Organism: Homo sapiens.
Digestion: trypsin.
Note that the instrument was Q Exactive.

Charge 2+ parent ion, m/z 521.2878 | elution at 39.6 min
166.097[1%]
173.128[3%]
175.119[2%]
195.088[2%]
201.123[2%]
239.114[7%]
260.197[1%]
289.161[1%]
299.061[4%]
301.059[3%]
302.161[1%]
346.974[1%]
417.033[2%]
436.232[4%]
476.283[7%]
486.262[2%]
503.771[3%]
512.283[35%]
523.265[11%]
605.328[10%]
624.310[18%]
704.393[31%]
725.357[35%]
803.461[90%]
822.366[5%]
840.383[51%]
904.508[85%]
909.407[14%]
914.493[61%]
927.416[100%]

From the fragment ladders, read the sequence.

Precursor m/z 521.2878, charge 2+, neutral mass 1040.561 Da.

Reading from the C-terminal end, the y series starts at water plus a proton (19.018):
y1 175.119: +156.101 = R
y? 476.283: +301.164 = a gap of unknown composition
y? 605.328: +129.045 = E
y? 704.393: +99.065 = V
y? 803.461: +99.068 = V
y? 904.508: +101.047 = T
What remains between the final y ion and the whole peptide (MH+)? 137.06 = H

Reading, N- to C-terminus: HTVVE<301.164>R (unresolved stretches are given as masses).

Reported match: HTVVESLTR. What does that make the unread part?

301.164 Da is SLT, whose residues add up to 301.164.
Whole peptide: calculated 1040.561 Da, measured 1040.561.

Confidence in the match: 99%
Peak annotations:
mz,ion
803.461,y_7+
904.508,y_8+
512.283,parent-H2O++
704.393,y_6+
605.328,y_5+
239.114,b_2+
476.283,y_4+
173.128,internal TV-CO
201.123,internal TV
175.119,y_1+